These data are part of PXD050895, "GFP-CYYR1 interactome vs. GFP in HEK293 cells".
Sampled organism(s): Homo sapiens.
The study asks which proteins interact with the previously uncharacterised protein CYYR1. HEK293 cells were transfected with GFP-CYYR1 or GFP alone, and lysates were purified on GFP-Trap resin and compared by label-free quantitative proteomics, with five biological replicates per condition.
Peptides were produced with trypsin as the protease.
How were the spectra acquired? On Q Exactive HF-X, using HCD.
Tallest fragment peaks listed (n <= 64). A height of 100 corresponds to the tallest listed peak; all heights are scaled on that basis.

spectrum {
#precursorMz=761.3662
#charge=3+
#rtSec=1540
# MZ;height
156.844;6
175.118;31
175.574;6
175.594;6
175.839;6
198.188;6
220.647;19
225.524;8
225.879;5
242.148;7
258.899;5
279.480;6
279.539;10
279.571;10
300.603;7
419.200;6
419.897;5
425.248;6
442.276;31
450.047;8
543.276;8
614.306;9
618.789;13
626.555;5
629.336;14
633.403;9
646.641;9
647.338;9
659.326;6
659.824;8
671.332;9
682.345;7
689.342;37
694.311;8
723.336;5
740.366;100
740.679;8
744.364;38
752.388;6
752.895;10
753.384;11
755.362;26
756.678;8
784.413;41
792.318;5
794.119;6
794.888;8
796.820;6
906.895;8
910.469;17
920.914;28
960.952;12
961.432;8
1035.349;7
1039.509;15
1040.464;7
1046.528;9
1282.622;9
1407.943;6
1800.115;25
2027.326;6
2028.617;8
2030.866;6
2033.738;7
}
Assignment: SEKPHDRDRDGSFPSEPGLR [90%]
Modifications: none
Molecular formula: C95H148N32O34
Calculated mass: 2281.0836 Da
Mass error: -3.0 ppm
Bond coverage: 7 of 19
Source protein: Cdc42 effector protein 1 (CDC42EP1, Q00587)
Position in protein: 169-188
Organism: Homo sapiens
Neutral mass: 2281.077 Da
Fragment matches:
mz,ion
175.12,y1
425.25,y4-NH3
442.28,y4
618.79,b10(2+)
646.64,y17(3+)
659.33,y12(2+)
659.82,y12(2+) isotope
689.34,y18(3+)
694.31,b6
755.36,p-H2O(3+)
794.89,y14(2+)
920.91,b16(2+)
960.95,y17-NH3(2+)
1046.53,y10